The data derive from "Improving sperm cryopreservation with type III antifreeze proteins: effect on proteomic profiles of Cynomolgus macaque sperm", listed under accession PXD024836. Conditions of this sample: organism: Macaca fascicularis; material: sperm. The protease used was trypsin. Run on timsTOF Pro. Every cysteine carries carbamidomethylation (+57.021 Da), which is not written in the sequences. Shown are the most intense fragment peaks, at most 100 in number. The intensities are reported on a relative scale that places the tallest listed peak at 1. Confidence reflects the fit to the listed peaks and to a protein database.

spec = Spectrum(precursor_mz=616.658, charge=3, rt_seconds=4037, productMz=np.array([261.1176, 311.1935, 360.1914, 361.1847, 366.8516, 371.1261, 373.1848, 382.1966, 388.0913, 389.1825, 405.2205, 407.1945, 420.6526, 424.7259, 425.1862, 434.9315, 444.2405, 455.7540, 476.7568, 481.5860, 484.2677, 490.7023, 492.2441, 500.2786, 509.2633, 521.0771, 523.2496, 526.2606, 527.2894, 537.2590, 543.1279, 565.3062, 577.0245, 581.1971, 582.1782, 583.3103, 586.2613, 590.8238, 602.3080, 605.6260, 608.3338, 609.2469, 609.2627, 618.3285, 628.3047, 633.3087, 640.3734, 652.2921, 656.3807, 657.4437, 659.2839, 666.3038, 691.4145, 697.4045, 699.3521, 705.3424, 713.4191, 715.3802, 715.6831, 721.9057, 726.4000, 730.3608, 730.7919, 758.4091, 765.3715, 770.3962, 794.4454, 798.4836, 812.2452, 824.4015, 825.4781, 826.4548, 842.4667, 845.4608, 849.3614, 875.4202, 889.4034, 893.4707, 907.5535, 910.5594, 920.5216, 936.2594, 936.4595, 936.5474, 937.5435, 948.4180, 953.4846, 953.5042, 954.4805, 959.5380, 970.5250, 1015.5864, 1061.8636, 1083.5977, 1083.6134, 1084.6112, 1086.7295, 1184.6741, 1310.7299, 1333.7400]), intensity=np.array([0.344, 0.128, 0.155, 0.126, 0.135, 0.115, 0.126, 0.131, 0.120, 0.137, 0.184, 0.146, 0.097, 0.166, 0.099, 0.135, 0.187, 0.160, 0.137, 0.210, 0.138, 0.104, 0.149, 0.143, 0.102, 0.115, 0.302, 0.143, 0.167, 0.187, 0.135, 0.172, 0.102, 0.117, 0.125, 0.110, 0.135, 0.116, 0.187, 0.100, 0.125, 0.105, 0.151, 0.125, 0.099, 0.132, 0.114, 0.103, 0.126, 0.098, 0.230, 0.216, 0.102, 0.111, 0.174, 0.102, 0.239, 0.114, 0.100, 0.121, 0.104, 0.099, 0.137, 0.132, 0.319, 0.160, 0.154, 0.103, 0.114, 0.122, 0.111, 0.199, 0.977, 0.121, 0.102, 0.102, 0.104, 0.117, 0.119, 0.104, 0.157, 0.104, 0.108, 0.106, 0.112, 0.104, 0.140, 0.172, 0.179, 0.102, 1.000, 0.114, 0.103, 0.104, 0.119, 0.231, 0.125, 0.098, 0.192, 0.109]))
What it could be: {"EIYPYVIQELRPTLN": 0.99}
Modified residues: none | Elemental formula: C86H134N20O25 | Calculated mass: 1846.9829 Da | Explained intensity: 28% | Cleavages seen: 7 of 14 | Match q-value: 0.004 | Cleavage: one end was not made by the enzyme | Order not fixed by the main ion series: E1-Y3, P4-Y5, L10-R11, P12-N15
What each peak is: internal PYV 360.1914; y4 444.2405; y8-H2O++ 476.7568; internal YPYV 523.2496; internal QELR 527.2894; y5-NH3 583.3103; b5 666.3038; y6 713.4191; y12++ 721.9057; b6 765.3715; y13-H2O++ 794.4454; y7 842.4667; y8-NH3 953.5042; y8 970.5250; y9 1083.6134